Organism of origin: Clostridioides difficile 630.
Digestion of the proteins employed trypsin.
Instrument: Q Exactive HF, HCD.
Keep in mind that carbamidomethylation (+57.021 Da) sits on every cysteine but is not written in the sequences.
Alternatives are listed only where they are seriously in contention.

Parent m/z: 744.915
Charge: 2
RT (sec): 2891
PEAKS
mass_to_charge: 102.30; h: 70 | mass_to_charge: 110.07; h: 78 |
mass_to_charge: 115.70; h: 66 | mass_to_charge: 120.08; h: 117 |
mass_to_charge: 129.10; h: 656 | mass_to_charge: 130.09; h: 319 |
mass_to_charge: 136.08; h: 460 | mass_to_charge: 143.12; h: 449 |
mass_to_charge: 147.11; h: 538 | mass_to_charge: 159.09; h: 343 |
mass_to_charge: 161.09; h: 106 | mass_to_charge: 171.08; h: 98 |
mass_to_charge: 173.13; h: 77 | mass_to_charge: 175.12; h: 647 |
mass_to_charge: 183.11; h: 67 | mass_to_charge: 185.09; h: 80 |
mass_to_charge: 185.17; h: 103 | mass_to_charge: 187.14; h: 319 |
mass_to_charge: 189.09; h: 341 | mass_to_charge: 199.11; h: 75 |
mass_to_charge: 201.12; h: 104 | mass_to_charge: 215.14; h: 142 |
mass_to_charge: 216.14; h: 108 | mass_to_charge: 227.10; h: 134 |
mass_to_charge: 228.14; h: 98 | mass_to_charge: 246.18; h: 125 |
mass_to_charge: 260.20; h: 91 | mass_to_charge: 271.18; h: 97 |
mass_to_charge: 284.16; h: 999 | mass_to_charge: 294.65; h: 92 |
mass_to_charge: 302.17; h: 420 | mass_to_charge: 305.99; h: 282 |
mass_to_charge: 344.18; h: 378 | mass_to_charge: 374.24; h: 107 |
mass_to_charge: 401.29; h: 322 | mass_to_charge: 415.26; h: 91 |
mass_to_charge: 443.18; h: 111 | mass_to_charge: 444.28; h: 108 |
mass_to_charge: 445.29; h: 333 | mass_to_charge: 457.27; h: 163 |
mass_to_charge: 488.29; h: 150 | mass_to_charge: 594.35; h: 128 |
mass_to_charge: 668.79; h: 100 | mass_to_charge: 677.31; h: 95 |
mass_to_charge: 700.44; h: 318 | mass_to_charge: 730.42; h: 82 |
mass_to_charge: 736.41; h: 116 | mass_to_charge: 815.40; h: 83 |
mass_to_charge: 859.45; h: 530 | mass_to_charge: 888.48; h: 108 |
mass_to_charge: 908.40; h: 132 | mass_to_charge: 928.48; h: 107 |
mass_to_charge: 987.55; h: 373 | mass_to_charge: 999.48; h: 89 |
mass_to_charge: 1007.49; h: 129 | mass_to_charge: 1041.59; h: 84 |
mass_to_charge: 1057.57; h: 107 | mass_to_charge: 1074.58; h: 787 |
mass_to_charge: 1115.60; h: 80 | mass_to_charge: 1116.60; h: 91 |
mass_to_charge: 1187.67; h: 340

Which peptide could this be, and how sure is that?
* TSLLSKEELNNIK: almost certain

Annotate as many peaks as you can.
y1-H2O	129.10
y1-NH3	130.09
y1	147.11
a2	161.09
b2-H2O	171.08
int SL-CO	173.13
int SL-H2O	183.11
b2	189.09
int SL	201.12
int SK	216.14
int LN	228.14
y2	260.20
b3-H2O	284.16
b3	302.17
y3	374.24
b4	415.26
y4	488.29
y10²⁺	594.35
y6	730.42
precursor-NH3²⁺	736.41
y7	859.45
b8	888.48
y8	987.55
y9-NH3	1057.57
y9	1074.58
b10	1115.60
b10 13C	1116.60
y10	1187.67

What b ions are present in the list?
b2, b3, b4, b8 and b10.

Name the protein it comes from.
CoA enzyme activase (CD630_17690, Q186X9), residues 586 to 598.